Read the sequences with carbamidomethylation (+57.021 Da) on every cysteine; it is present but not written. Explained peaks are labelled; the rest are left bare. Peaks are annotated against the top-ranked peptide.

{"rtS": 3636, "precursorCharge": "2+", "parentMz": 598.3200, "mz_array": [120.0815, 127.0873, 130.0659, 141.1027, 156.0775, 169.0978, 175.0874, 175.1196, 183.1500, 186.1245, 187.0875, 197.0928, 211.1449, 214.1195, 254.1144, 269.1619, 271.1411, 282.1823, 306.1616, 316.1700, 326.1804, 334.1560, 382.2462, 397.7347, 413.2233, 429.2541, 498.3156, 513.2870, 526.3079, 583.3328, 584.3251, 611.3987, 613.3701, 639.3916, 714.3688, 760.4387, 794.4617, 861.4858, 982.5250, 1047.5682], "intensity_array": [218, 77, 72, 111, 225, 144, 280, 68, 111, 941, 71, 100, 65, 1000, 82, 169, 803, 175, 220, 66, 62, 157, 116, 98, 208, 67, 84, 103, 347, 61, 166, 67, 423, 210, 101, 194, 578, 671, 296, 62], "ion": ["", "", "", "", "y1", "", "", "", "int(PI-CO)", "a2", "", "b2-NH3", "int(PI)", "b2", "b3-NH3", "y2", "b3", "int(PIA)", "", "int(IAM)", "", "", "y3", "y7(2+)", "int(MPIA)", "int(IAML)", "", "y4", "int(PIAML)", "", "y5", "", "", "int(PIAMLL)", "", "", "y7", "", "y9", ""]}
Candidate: NVGMPIAMLLH [firm, 99%]
Elemental formula: C53H90N14O13S2
Cleavages seen: 8 of 10
Measured neutral mass: 1194.625 Da
Residues whose order the peaks leave open: N1-V2, P5-I6

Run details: Material from Homo sapiens was analysed. The technique used to fragment the peptides was HCD.